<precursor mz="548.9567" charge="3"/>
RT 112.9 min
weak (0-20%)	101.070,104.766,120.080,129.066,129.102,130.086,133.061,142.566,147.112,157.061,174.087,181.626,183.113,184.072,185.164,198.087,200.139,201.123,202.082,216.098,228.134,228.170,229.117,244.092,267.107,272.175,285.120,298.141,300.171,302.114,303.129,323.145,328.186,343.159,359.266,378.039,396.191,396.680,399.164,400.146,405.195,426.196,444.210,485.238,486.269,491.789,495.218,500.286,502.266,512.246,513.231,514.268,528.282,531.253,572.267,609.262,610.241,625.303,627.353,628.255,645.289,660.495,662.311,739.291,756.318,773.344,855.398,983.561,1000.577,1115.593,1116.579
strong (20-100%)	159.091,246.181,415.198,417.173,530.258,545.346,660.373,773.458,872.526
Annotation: y6 = 773.458 | y5 = 660.373 | int IDW = 415.198 | b5 = 530.258 | y4 = 545.346 | y7 = 872.526 | b4 = 417.173 | y2 = 246.181 | immonium W = 159.091 | b2 = 202.082 | int DW = 302.114 | y3 = 359.266 | y1 = 147.112 | b5-NH3 = 513.231 | int DQ = 244.092 | b7-NH3 = 756.318 | b4-H2O = 399.164 | int IDWL = 528.282 | b6 = 645.289 | int TN = 216.098 | int VIDW = 514.268 | b3-H2O = 285.120 | a2 = 174.087 | y8-H2O^2+ = 491.789 | immonium Q = 101.070 | y8-NH3 = 983.561 | b7 = 773.344 | b5-H2O = 512.246 | int NI-CO = 200.139 | b3 = 303.129 | int WL = 300.171 | y1-NH3 = 130.086 | int ID = 229.117 | int NI = 228.134 | int WL-CO = 272.175 | y8 = 1000.577 | y1-H2O = 129.102 | a5 = 502.266 | int NID = 343.159 | b6-NH3 = 628.255 | int TNID = 444.210 | int ID-CO = 201.123 | b4-NH3 = 400.146 | int VID = 328.186 | int TN-H2O = 198.087 | b2-H2O = 184.072 | y2-H2O = 228.170
Ranked matches:
1. NSTNIDQVIDWLVK | almost certain, 99%
Intensity explained: 83%; Bonds covered: 12 of 13; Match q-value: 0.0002; Observed mass: 1643.848 Da

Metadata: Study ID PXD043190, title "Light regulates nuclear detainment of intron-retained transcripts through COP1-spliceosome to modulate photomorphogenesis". Species sampled: Arabidopsis thaliana. Experimental condition: genotype: DCS3 overexpression (HA tag); treatment: immunoprecipitation bait DCS3 (HA tag). Digestion enzyme: trypsin. Fragment spectra were generated by HCD and measured on Orbitrap Fusion.